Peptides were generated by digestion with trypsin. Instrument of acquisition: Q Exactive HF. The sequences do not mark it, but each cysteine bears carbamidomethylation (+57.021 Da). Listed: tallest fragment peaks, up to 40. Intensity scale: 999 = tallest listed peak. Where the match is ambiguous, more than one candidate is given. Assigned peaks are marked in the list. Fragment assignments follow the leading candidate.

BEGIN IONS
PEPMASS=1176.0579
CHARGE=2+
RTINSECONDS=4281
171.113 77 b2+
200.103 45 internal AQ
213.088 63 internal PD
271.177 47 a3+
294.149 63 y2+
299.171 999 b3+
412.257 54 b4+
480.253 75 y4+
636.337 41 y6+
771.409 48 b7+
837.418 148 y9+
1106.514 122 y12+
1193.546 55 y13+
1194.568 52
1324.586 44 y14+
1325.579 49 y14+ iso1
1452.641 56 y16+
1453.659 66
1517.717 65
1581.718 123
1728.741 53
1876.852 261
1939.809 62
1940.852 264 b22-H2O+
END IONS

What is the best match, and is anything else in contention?
1. VAQLPDFGAGAMSGPDGGSGVSVM[Oxidation]K: 99%

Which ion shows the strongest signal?
m/z 299.171 is assigned as b3+, that is, the first 3 residues (VAQ), charge 1+.

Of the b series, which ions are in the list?
b2, b3, b4 and b7.